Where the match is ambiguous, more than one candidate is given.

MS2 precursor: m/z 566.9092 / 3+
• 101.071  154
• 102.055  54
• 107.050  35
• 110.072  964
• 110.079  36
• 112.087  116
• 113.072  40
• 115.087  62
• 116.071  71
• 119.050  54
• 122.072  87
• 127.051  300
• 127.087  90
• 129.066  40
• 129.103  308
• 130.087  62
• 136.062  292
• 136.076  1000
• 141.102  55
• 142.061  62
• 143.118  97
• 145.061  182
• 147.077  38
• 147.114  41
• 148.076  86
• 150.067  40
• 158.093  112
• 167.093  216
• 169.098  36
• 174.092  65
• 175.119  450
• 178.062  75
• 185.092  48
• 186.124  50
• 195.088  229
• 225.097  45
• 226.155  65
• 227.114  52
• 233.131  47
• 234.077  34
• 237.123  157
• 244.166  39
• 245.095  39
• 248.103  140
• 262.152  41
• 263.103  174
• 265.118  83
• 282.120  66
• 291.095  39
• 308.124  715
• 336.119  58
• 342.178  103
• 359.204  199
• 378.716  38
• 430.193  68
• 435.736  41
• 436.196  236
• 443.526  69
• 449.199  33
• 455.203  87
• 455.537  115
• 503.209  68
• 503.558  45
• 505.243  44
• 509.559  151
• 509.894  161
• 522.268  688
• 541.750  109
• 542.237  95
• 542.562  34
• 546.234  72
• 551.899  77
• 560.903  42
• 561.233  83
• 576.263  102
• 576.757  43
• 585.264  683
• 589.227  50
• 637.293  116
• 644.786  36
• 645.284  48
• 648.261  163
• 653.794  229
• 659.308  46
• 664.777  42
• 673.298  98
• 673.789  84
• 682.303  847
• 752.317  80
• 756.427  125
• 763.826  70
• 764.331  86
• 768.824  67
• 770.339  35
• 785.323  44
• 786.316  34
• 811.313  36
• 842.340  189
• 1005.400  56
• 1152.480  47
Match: [Carbamidomethyl]-DYGHSSSRDDYPSR [70%]; else D[Carbamidomethyl]YGHSSSRDDYPSR [15%]
Fragment matches (first sequence):
ion	m/z
immonium Y	136.076
immonium H	110.072
y12^2+	682.303
a2	308.124
y4	522.268
y10^2+	585.264
y1	175.119
y11^3+	436.196
y11^2+	653.794
GH internal	195.088
GH-CO internal	167.093
y3	359.204
a1	145.061
y13^3+ 13C	509.894
y13^3+	509.559
y5	637.293
immonium R-NH3	112.087
y12^3+ 13C	455.537
y1-NH3	158.093
y9^2+	541.750
y3-NH3	342.178
y10-H2O^2+	576.263
y12-H2O^2+	673.298
y12^3+	455.203
y13^2+ 13C	764.331
y12-NH3^2+	673.789
precursor-NH3^3+	561.233
y6	752.317
y13^2+	763.826
GHS internal	282.120
b2	336.119
b10^2+	589.227
y11-NH3^2+	645.284
PS internal	185.092
y10-NH3	1152.480
HS internal	225.097
y4-NH3	505.243
y10-NH3^2+	576.757
precursor-H2O^3+	560.903
y2	262.152
y11-H2O^2+	644.786

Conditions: Organisms in this study: Escherichia coli and Homo sapiens. The study presents Orthogonal Organic Phase Separation (OOPS), a method that enriches RNA-binding proteins from the interface of an acid guanidinium-phenol-chloroform extraction, for proteomics. It is applied to human cell lines and E. coli, including UV-crosslinked versus non-crosslinked samples and a cell-cycle arrest model. UV crosslinking of cells, OOPS interface enrichment of RNA-protein complexes, RNase release of proteins, tryptic digestion; nanoLC C18 50 cm, data-dependent top-20 HCD on Q Exactive (HEK293) or Orbitrap Lumos. Enzymatic digestion was performed using trypsin. Peptide fragmentation: HCD.